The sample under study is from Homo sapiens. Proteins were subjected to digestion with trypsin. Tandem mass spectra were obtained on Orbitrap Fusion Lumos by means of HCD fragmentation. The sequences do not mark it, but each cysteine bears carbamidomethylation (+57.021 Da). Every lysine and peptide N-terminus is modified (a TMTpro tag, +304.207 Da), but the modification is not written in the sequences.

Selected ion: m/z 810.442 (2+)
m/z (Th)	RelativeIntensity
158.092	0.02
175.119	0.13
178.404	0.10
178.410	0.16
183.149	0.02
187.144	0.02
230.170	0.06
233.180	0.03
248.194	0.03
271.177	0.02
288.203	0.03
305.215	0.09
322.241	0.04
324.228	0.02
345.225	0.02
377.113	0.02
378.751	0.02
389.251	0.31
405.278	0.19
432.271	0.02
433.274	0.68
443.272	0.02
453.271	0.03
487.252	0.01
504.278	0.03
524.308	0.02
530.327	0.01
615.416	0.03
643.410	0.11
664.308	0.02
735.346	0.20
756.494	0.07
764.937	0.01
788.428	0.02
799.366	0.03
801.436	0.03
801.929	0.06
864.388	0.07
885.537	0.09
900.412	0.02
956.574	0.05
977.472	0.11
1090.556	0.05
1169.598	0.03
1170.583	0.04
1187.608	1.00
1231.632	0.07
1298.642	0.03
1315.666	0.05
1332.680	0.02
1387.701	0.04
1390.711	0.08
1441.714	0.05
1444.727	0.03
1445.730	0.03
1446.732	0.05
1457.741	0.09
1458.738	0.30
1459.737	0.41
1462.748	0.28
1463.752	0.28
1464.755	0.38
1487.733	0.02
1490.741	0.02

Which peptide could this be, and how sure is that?
QPLLEACDTLR
Confidence in the match: 99%
Also possible: -

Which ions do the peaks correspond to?
1187.608: y10+, 433.274: b1+, 389.251: y3+, 735.346: y6+, 405.278: a1+, 175.119: y1+, 643.410: b3+, 977.472: y8+, 885.537: b5+, 305.215: cleaved tag, 756.494: b4+, 864.388: y7+, 1231.632: b8+, 801.929: prec-NH3++, 1090.556: y9+, 956.574: b6+, 1170.583: y10-NH3+, 504.278: y4+, 1169.598: y10-H2O+, 288.203: y2+, 615.416: a3+, 801.436: prec-H2O++, 453.271: int PLLE, 664.308: y5+, 524.308: int PLLEA, 271.177: y2-NH3+, 158.092: y1-NH3+, 377.113: int CDT, 1332.680: b9+, 324.228: int PLL, 530.327: b2+, 487.252: y4-NH3+

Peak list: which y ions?
y1, y2, y3, y4, y5, y6, y7, y8, y9 and y10.

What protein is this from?
Probable cysteine--tRNA ligase, mitochondrial (CARS2, Q9HA77), residues 520 to 530.

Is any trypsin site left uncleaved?
No missed cleavages.

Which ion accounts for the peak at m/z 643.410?
m/z: 643.410 | Ion: b3+ | Description: the first 3 residues (QPL), charge 1+